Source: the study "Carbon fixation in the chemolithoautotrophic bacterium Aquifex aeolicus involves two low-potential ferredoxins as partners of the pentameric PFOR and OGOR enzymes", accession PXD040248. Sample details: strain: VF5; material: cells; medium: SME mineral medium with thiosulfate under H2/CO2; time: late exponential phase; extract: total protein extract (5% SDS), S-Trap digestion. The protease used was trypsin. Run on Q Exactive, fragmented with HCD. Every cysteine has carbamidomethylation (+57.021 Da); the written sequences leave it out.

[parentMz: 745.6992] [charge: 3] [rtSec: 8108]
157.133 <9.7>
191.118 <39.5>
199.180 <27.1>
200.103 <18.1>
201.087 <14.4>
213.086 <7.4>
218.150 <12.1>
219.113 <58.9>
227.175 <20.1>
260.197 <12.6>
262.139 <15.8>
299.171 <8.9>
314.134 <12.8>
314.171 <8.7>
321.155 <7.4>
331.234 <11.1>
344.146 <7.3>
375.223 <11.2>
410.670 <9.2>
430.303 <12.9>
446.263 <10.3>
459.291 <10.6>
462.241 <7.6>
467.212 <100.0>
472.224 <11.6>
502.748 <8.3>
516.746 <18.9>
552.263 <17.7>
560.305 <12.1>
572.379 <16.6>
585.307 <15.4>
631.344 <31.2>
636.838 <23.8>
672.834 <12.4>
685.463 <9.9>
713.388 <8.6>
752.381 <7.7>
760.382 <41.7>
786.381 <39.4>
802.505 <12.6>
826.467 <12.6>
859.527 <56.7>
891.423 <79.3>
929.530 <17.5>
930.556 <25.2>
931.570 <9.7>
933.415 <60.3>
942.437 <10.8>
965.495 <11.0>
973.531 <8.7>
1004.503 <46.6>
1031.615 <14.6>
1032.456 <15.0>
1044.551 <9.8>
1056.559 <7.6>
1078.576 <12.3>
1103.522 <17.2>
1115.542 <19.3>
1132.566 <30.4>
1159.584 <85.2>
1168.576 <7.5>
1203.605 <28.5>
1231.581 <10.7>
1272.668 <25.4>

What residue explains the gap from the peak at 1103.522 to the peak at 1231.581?
It works out to 128.059, which fits glutamine (Q) (residue mass 128.059).

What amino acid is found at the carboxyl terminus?
That is lysine (K).

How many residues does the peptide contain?
A total of 21 residues.

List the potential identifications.
1. IPGGM[Oxidation]ISNM[Oxidation]VAQLMEANALDK (0.98)

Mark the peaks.
262.139,y2 +DK
375.223,y3 +L
446.263,y4 +A
560.305,y5 +N
631.344,y6 +A
760.382,y7 +E
891.423,y8 +M
1004.503,y9 +L
1132.566,y10 +Q
1203.605,y11 +A
472.224,b5
585.307,b6 +I
786.381,b8 +SN
933.415,b9 +M[Oxidation]
1103.522,b11 +VA
1231.581,b12 +Q
1115.542,y10-NH3
299.171,internal VAQ
Probably mixed in: LLAQTEGIFTETAGGTTIAVLK (3+), giving b2 227.175, y2 260.197, y4 430.303, y8 802.505, b8 826.467, y9 859.527, y10 930.556, b9 973.531, y11 1031.615